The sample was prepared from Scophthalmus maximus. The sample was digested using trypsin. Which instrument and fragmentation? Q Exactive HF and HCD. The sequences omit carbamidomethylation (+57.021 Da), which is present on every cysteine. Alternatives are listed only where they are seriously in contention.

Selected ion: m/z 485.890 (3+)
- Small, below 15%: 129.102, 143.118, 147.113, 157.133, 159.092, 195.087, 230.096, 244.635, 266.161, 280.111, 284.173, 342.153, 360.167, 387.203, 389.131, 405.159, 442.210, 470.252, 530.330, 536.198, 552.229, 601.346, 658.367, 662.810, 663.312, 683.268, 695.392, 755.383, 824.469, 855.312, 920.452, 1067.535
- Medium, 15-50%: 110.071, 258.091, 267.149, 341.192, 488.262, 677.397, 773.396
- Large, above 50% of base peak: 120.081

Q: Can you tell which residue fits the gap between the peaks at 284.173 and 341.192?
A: The step is 57.019; glycine (G) has residue mass 57.021 and matches it.

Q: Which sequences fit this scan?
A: MPCFFN[Deamidated]GIFGHK
Est. probability: 99%

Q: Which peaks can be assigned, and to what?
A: 120.081 imm. F, 488.262 y4, 267.149 y2-NH3, 258.091 internal-PC, 110.071 imm. H, 773.396 y7, 341.192 y3, 536.198 b4, 405.159 internal-PCF, 658.367 y6, 244.635 y4++, 284.173 y2, 920.452 y8, 663.312 y11++ isotope, 855.312 b7, 389.131 b3, 195.087 internal-GH, 266.161 y2-H2O, 1067.535 y9, 147.113 y1, 230.096 internal-PC-CO, 129.102 y1-H2O, 662.810 y11++, 683.268 b5, 442.210 y11+++, 552.229 internal-PCFF, 470.252 y4-H2O, 601.346 y5, 387.203 y7++